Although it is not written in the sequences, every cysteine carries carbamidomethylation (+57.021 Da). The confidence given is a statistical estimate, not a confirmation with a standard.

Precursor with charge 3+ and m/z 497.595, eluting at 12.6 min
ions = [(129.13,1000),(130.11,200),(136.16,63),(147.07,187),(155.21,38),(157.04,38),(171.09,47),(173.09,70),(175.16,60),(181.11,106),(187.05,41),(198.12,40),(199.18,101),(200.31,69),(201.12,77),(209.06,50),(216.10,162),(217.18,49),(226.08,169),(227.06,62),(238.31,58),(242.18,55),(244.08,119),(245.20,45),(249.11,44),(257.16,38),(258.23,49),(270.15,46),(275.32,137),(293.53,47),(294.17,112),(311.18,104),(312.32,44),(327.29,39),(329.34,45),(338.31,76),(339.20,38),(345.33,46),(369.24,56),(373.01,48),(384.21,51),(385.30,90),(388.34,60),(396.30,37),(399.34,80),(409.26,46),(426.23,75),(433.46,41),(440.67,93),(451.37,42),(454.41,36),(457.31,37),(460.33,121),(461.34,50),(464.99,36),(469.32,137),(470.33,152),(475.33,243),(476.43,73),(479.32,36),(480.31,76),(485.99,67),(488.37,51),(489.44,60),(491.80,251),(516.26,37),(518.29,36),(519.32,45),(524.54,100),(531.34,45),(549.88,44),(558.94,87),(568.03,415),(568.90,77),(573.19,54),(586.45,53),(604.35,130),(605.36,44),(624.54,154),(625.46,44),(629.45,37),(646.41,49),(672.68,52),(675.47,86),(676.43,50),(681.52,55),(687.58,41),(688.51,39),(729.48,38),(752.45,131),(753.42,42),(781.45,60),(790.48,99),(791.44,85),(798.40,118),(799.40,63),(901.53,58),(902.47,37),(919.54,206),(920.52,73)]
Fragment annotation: {"147.07": "y1", "275.32": "y2", "388.34": "y3", "475.33": "y4", "604.35": "y5", "675.47": "y6", "790.48": "y7", "919.54": "y8", "460.33": "y8++", "524.54": "y9++", "568.03": "y10++", "624.54": "y11++", "244.08": "b2", "129.13": "y1-H2O", "457.31": "y4-H2O", "558.94": "y10-H2O++", "426.23": "b4-H2O", "798.40": "b7-H2O", "216.10": "a2", "226.08": "b2-H2O or y6+++", "491.80": "parent-H2O+++", "476.43": "y4 iso1", "605.36": "y5 iso1", "799.40": "b7-H2O iso1", "920.52": "y8 iso1"}
Likeliest peptide: ENISKEDAESLKK
ID confidence: 0.99
PTMs: none; Intensity explained: 48%; Bond coverage: 11 of 12; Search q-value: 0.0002; Precursor neutral mass: 1489.763 Da

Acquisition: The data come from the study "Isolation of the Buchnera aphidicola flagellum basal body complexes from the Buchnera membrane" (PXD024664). Sample organism: Buchnera aphidicola str. APS (Acyrthosiphon pisum). Conditions of this sample: strain: APS (symbiont of Acyrthosiphon pisum); material: Buchnera cells isolated from pea aphids; host: Acyrthosiphon pisum line LSR1, 4th instar. Protein cleavage by trypsin. Instrument: Orbitrap Fusion. The fragment scans are low resolution (about ±0.5 m/z).